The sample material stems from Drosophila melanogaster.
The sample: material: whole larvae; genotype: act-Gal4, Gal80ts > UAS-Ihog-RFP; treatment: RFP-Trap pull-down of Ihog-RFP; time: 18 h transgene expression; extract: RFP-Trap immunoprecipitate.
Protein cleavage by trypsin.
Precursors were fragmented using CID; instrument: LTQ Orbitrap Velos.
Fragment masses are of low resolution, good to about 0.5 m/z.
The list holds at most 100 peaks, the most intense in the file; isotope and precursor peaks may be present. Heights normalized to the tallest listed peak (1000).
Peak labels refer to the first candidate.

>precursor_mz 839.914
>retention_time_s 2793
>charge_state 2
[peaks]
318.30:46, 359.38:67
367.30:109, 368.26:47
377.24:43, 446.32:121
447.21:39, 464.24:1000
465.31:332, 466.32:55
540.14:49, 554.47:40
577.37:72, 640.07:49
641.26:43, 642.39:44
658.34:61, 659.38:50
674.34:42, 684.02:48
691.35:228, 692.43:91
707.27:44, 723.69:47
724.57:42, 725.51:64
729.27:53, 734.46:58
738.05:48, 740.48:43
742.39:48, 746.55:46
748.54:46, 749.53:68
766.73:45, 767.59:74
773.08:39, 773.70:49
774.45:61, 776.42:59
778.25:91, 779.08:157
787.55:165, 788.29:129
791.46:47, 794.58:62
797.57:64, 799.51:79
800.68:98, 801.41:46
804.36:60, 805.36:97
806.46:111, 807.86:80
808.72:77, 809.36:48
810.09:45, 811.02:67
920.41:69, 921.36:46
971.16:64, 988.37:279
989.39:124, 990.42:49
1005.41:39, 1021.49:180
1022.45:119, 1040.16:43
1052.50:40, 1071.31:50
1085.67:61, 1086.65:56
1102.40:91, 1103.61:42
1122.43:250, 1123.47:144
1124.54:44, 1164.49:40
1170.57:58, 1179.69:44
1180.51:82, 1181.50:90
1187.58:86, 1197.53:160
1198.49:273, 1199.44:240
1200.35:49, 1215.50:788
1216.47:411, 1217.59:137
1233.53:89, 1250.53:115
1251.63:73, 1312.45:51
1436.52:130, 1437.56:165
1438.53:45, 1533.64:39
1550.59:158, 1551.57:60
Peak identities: 367.30 [y3 +YGK] | 464.24 [y4 +P] | 577.37 [y5 +I] | 691.35 [y6 +N] | 806.46 [y7 +D] | 920.41 [y8 +N] | 1021.49 [y9 +T] | 1122.43 [y10 +T] | 1250.53 [y11 +Q] | 1436.52 [y12 +W] | 1550.59 [y13 +N] | 658.34 [b5] | 988.37 [b8 +TND] | 1102.40 [b9 +N] | 1215.50 [b10 +I] | 1312.45 [b11 +P] | 446.32 [y4-18] | 674.34 [y6-17] | 788.29 [y7-18] | 1233.53 [y11-17] | 1533.64 [y13-17] | 540.14 [b4-17] | 742.39 [b6-17] | 1197.53 [b10-18] | 1198.49 [b10-17] | 1187.58 [a10] | 465.31 [y4 13C] | 692.43 [y6 13C] | 921.36 [y8 13C] | 989.39 [b8 13C] | 1022.45 [y9 13C] | 1123.47 [y10 13C] | 1199.44 [b10-17 13C] | 1216.47 [b10 13C] | 1251.63 [y11 13C] | 1551.57 [y13 13C]
Best match: KNWQTTNDNIPYGK (confidence 99%)
Elemental formula: C74H111N21O24
Explained intensity: 62%
Cleavages seen: 11 of 13
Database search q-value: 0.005
From protein: Interference hedgehog (ihog, Q9VM64)
Protein positions: 509-522